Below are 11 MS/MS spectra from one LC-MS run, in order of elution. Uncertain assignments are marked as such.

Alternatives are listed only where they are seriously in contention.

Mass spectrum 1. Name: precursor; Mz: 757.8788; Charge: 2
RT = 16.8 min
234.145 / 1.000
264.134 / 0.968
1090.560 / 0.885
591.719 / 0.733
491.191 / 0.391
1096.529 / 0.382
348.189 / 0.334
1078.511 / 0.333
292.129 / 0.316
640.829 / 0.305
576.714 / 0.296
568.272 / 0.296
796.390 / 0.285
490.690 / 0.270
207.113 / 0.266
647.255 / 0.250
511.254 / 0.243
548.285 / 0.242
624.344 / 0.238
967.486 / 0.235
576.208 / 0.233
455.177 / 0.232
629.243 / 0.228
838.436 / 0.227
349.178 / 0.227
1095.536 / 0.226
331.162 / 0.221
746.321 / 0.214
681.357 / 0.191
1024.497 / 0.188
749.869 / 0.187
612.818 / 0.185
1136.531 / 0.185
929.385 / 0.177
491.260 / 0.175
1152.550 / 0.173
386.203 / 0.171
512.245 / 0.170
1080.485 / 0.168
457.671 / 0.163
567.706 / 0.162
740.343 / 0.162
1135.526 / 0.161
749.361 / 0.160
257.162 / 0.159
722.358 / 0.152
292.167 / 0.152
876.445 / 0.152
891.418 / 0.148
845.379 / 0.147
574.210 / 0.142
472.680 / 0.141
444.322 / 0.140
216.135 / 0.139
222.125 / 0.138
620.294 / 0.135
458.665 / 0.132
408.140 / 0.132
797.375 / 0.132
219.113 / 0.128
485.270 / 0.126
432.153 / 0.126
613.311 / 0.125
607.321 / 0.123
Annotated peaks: {"y2": 234.145, "y3": 348.189, "y4": 511.254, "y5": 624.344, "y6": 796.390, "y8": 1024.497, "y9": 1152.550, "y10++": 640.829, "y11++": 722.358, "b4": 491.260, "b5": 620.294, "b7": 891.418, "y2-H2O": 216.135, "y3-NH3": 331.162, "y9-NH3": 1135.526, "y9-NH3++": 568.272, "a2": 207.113, "precursor-NH3++": 749.361, "KQE internal": 386.203, "KQEV internal": 485.270, "precursor-NH3++ 13C": 749.869, "y9-NH3 13C": 1136.531}
First choice: AYKQEVD(cam)LYNSK
How sure: 0.50
Lower-ranked matches: AYK(cam)QEVDLYNSK (0.15); AYKQE(cam)VDLYNSK (0.10)
The doubt is over which residue is modified.

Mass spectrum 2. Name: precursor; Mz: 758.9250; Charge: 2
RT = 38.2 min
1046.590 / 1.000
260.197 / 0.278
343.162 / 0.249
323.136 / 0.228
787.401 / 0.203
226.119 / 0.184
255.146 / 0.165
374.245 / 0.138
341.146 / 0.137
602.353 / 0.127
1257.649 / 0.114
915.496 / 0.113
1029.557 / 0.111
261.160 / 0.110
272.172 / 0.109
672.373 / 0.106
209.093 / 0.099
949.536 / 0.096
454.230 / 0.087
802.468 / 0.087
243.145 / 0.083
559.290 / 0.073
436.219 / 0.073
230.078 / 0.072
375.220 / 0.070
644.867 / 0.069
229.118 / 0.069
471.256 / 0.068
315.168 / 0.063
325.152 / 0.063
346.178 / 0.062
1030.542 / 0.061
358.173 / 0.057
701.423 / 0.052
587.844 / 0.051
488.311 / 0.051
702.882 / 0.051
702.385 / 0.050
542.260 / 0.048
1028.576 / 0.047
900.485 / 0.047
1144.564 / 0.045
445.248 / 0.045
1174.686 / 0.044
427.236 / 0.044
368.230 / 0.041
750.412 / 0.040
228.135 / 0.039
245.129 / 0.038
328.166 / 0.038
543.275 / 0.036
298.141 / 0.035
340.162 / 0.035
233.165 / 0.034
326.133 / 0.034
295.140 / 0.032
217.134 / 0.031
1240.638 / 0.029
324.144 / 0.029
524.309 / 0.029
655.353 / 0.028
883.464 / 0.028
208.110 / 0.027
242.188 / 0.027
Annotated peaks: {"y2": 260.197, "y3": 375.220, "y4": 488.311, "y5": 602.353, "y6": 701.423, "y7": 802.468, "y8": 949.536, "y9": 1046.590, "y10": 1174.686, "y10++": 587.844, "y11++": 644.867, "y12++": 702.385, "b2": 229.118, "b3": 343.162, "b4": 471.256, "b8": 915.496, "b11": 1257.649, "y2-H2O": 242.188, "y9-H2O": 1028.576, "y9-NH3": 1029.557, "b3-H2O": 325.152, "b3-NH3": 326.133, "b4-NH3": 454.230, "a3": 315.168, "precursor-NH3++": 750.412, "PF-CO internal": 217.134, "NI internal": 228.135, "N(deam)N internal": 230.078, "NK internal": 243.145, "PF internal": 245.129, "PFT-H2O internal": 328.166, "PFT internal": 346.178, "N(deam)NK internal": 358.173, "PFTV internal": 445.248, "PFTVN internal": 559.290, "PFTVNI internal": 672.373, "y12++ 13C": 702.882}
First choice: LN(deam)NKPFTVNIDIK
How sure: 0.95
Lower-ranked matches: none close
Cleavages seen: 11 of 12; From protein: Arylphorin (LOC113516268, Q24995); Residues: 507-519

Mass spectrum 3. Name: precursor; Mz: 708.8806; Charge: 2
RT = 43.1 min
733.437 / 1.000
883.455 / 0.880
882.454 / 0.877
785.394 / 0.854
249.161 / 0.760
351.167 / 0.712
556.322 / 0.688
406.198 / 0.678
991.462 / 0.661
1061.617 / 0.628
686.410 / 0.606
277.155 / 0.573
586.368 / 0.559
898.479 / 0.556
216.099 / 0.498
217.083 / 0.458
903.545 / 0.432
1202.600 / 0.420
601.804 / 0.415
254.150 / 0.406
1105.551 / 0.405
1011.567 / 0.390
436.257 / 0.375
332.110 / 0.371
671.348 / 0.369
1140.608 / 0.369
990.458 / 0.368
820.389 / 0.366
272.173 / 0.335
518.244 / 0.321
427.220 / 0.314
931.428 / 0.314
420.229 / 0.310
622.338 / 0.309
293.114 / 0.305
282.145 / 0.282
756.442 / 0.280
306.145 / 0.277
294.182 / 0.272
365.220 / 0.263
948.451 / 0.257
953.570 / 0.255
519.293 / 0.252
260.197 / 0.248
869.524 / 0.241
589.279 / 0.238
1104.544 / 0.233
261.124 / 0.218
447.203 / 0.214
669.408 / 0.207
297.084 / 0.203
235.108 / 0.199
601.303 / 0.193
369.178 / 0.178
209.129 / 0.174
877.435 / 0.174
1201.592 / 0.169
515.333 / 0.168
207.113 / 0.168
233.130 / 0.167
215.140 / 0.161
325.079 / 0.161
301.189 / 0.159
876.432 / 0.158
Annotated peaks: {"y2": 272.173, "y5": 556.322, "y6": 671.348, "y7": 785.394, "y8": 898.479, "y9": 1011.567, "y10": 1140.608, "b2": 277.155, "b3": 406.198, "a2": 249.161}
First choice: IYELLNN(deam)GQVPR
How sure: 0.99
Lower-ranked matches: none close
Cleavages seen: 7 of 11; From protein: Arylphorin-like (LOC113516215, A0ABM3N0F0); Residues: 587-598

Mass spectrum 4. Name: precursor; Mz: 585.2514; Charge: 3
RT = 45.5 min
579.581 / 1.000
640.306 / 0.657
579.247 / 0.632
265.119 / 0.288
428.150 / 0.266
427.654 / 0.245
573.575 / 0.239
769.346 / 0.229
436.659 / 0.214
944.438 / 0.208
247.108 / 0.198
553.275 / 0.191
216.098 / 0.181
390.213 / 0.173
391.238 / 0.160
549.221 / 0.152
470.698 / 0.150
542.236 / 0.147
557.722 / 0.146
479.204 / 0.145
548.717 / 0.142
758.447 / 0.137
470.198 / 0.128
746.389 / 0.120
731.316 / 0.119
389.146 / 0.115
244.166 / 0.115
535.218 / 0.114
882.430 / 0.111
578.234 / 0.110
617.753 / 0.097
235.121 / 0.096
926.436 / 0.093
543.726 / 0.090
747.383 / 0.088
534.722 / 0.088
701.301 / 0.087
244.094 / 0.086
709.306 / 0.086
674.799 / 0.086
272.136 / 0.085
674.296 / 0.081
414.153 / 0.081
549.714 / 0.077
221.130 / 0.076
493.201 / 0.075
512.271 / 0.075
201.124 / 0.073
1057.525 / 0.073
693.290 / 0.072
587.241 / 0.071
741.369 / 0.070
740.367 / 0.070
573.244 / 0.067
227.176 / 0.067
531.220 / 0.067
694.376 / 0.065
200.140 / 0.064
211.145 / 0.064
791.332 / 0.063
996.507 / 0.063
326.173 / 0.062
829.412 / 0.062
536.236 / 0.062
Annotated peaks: {"y3": 390.213, "y4": 553.275, "y5": 640.306, "y6": 769.346, "y7": 882.430, "y10++": 617.753, "y11++": 674.296, "y12++": 731.316, "y13+++": 542.236, "y2-NH3": 272.136, "b3-H2O": 389.146, "a2": 265.119, "precursor-H2O+++": 579.247, "TN internal": 216.098, "precursor-H2O+++ 13C": 579.581, "y11++ 13C": 674.799}
First choice: EYNIEANIESYTNR with a calcium ion in place of two protons (+37.947 Da) (unlocalised)
How sure: 0.90
Lower-ranked matches: none close
From protein: Hexamerin S (HexS, A0A3G1T1T9); Residues: 63-76

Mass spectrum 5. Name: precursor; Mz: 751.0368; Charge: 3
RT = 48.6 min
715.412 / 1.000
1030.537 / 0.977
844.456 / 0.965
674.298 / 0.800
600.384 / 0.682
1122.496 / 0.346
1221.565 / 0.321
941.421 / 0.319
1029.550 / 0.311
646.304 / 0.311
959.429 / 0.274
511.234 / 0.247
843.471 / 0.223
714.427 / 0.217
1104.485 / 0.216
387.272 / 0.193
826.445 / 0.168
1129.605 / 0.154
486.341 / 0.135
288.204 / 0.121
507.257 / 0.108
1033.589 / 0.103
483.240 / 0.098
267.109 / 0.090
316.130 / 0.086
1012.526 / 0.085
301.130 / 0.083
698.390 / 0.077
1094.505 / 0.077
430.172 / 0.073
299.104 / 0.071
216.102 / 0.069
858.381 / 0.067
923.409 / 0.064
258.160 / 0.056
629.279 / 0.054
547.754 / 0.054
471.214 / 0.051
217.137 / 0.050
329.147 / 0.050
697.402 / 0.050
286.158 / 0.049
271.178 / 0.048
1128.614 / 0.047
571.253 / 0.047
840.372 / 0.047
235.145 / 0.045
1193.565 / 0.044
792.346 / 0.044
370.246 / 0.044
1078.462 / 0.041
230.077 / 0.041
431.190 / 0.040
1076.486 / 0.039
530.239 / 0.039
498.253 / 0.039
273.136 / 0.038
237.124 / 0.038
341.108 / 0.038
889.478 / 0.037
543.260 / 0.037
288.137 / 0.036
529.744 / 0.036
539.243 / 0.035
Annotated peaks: {"y2": 288.204, "y3": 387.272, "y4": 486.341, "y5": 600.384, "y6": 715.412, "y7": 844.456, "y8": 1030.537, "y9": 1129.605, "b4": 511.234, "b5": 674.298, "b7": 858.381, "b8": 959.429, "b9": 1122.496, "b10": 1221.565, "y2-NH3": 271.178, "y3-NH3": 370.246, "y6-NH3": 698.390, "y7-H2O": 826.445, "y8-H2O": 1012.526, "y8-NH3++": 507.257, "b7-H2O": 840.372, "b8-H2O": 941.421, "b8-H2O++": 471.214, "b9-H2O": 1104.485, "a2": 217.137, "a4": 483.240, "a5": 646.304, "a9": 1094.505, "a10": 1193.565, "N(deam)N internal": 230.077, "VW-CO internal": 258.160, "EH internal": 267.109, "HY-CO internal": 273.136, "VW internal": 286.158, "WE-CO internal": 288.137, "HY internal": 301.130, "WE internal": 316.130, "N(deam)NV internal": 329.147, "EHY internal": 430.172, "LEHY internal": 543.260}
First choice: MLEHYPSTYVWEN(deam)NVVIR
How sure: 0.95
Lower-ranked matches: none close
Cleavages seen: 12 of 17; From protein: Acidic juvenile hormone-suppressible protein 1 (LOC113516266, A0ABM3N002); Residues: 188-205

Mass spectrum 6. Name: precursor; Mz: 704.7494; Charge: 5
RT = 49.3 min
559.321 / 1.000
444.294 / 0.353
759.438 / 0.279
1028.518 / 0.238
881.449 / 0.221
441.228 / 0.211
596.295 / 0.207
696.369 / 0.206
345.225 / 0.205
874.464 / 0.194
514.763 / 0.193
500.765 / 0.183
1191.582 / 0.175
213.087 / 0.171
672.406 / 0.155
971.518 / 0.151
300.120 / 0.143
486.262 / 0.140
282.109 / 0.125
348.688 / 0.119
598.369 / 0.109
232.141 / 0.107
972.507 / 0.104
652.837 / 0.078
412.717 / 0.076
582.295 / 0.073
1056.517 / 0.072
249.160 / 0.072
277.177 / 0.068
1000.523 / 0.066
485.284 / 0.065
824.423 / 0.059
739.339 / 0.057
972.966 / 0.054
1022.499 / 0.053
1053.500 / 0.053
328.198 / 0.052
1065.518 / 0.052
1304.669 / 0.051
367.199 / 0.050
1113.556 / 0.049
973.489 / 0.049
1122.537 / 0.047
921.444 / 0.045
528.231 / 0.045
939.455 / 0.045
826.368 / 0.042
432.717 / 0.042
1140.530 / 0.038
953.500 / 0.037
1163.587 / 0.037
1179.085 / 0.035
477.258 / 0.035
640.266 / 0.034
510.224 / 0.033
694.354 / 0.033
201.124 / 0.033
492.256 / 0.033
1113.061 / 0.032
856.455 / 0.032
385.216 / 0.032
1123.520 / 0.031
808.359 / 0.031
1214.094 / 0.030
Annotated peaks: none made
First choice: unassigned

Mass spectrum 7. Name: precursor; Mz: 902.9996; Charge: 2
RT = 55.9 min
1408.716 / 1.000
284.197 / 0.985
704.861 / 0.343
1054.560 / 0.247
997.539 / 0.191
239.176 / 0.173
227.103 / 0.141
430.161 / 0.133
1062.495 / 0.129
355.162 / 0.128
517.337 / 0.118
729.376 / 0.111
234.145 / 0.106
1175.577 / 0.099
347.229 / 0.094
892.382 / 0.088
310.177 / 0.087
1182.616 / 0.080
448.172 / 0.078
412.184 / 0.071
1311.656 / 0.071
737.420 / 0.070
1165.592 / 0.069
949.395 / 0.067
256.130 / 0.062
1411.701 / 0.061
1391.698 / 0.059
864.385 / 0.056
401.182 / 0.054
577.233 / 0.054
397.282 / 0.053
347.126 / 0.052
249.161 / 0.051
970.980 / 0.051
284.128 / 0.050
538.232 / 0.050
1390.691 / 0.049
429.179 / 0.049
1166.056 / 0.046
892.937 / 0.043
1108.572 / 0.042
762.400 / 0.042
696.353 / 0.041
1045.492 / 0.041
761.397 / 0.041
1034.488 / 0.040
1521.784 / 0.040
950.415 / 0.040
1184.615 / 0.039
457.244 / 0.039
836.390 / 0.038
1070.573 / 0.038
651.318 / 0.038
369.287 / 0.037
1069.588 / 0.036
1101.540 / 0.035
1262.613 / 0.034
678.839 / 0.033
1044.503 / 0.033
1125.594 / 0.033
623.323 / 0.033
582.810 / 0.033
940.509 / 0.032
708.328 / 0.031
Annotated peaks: none made
First choice: no confident match

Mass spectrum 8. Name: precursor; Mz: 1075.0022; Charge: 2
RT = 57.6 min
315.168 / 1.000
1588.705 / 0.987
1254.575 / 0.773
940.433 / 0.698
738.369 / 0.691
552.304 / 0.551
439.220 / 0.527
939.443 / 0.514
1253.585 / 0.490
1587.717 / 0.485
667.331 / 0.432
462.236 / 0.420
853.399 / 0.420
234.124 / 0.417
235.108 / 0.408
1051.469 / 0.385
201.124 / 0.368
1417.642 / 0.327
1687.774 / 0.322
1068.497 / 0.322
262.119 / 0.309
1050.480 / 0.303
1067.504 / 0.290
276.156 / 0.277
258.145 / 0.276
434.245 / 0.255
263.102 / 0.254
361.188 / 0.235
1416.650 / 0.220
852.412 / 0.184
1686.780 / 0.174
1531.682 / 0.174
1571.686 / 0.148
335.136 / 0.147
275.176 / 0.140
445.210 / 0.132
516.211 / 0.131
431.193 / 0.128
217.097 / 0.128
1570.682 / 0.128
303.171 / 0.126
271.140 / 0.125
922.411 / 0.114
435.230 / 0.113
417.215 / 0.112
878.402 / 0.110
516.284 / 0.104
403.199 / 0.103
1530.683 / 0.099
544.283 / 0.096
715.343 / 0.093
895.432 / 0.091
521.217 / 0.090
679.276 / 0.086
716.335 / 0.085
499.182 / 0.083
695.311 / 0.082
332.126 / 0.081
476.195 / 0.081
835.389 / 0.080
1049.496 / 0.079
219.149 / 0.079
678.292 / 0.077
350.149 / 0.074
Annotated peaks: {"y2": 276.156, "y3": 439.220, "y4": 552.304, "y5": 667.331, "y6": 738.369, "y7": 852.412, "y8": 939.443, "y9": 1067.504, "y10": 1253.585, "y11": 1416.650, "y12": 1531.682, "y13": 1588.705, "y14": 1687.774, "b2": 201.124, "b3": 315.168, "b4": 462.236, "y2-H2O": 258.145, "y7-NH3": 835.389, "y8-NH3": 922.411, "y9-H2O": 1049.496, "y9-NH3": 1050.480, "y13-H2O": 1570.682, "b4-NH3": 445.210, "b5-NH3": 544.283, "b7-H2O": 715.343, "b8-H2O": 878.402, "NF-CO internal": 234.124, "NF internal": 262.119, "YW internal": 350.149, "NFV internal": 361.188, "y11 13C": 1417.642, "y13-H2O 13C": 1571.686}
First choice: SINFVGN(deam)YWQSNADLYEK
How sure: 0.65
Lower-ranked matches: SINFVGNYWQSN(deam)ADLYEK (0.20); SINFVGNYWQSNADLYEK via the M+1 peak (0.05)
From protein: Arylphorin (LOC113516268, Q24995); Residues: 364-381

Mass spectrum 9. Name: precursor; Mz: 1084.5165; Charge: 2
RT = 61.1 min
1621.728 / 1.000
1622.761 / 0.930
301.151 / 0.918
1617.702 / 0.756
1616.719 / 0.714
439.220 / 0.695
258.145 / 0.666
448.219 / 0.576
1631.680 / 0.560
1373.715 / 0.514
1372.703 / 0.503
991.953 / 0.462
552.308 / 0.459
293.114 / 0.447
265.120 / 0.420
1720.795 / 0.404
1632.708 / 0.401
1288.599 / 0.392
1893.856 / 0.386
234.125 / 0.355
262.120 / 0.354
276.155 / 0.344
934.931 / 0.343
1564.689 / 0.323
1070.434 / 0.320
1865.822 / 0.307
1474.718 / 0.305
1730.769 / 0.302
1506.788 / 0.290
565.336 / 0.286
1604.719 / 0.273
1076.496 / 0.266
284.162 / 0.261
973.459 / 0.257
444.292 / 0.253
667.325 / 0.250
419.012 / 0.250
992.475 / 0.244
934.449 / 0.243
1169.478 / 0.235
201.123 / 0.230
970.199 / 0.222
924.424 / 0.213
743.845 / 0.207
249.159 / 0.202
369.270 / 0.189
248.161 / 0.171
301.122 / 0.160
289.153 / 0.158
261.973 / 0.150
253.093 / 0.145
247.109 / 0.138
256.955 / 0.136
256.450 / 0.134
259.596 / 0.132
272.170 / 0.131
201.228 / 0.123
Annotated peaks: {"y2": 276.155, "y3": 439.220, "y4": 552.308, "y8": 973.459, "y12": 1564.689, "y13": 1621.728, "y14": 1720.795, "b3": 301.151, "b4": 448.219, "b14": 1616.719, "y2-H2O": 258.145}
First choice: SVNFVGNYWQANVDLYEK, carrying a sodium ion in place of a proton (+21.982 Da) at an undetermined site
How sure: 0.40
Lower-ranked matches: none close

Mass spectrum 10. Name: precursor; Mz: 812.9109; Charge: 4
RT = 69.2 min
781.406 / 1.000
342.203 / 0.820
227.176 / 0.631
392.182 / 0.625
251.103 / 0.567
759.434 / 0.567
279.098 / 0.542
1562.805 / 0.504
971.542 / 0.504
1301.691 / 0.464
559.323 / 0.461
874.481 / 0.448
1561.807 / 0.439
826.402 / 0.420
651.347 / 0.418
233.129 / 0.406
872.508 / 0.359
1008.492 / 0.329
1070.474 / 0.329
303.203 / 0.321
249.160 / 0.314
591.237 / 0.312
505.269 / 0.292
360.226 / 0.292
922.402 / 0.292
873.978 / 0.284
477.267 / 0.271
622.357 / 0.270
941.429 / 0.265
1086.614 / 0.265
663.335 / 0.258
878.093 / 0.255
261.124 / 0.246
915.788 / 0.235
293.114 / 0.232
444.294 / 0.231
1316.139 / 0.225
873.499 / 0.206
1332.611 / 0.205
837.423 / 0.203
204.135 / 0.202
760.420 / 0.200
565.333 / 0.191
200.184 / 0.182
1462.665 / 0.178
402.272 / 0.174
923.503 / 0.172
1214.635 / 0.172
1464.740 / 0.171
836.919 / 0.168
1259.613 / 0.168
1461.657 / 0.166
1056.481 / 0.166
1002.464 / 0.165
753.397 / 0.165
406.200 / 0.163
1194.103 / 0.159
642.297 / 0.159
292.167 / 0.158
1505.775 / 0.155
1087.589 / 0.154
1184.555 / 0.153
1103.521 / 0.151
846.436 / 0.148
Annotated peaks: none made
First choice: unidentified

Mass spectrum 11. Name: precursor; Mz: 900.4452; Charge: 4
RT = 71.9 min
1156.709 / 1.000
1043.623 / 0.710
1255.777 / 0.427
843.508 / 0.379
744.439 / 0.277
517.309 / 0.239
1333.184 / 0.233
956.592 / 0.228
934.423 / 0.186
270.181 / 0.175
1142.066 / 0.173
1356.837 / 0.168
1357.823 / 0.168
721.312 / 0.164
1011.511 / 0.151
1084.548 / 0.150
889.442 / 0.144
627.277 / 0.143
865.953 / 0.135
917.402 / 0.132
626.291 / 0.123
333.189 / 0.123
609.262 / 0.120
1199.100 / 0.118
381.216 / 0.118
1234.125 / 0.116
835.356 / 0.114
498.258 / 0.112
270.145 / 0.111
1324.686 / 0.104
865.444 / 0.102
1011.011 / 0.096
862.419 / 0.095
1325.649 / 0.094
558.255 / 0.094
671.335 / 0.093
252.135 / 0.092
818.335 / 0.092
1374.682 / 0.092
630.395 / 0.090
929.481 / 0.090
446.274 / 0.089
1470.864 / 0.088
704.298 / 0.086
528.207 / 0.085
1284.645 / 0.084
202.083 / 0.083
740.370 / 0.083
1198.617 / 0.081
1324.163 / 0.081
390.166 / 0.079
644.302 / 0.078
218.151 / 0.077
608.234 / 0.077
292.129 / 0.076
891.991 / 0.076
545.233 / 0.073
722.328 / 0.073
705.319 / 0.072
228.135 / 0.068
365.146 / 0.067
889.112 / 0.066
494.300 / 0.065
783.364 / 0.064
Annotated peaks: {"y2": 218.151, "y3": 381.216, "y4": 494.300, "y14++": 865.444, "y15++": 929.481, "y16++": 1011.011, "y17++": 1084.548, "y18++": 1142.066, "y19++": 1198.617, "y20++": 1234.125, "y21++": 1284.645, "y22++": 1333.184, "y22+++": 889.112, "b2": 202.083, "b3": 365.146, "b5": 608.234, "b6": 721.312, "b7": 835.356, "b8": 934.423, "y22-H2O++": 1324.163, "b6-NH3": 704.298, "b7-NH3": 818.335, "b8-NH3": 917.402, "PTA-H2O internal": 252.135, "PTA internal": 270.145, "PTALD internal": 498.258, "y14++ 13C": 865.953, "y22+++ 13C": 889.442, "y16++ 13C": 1011.511}
First choice: NSYENLNVPTALDFYQTSLRD(cam)PAFYQLYAK
How sure: 0.65
Lower-ranked matches: none close

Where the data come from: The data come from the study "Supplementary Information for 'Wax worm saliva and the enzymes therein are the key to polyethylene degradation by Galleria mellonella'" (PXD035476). The analysed material came from Galleria mellonella. Sample conditions: material: saliva; time: larva; medium: beeswax. Cleavage enzyme: trypsin. The data come from Q Exactive HF.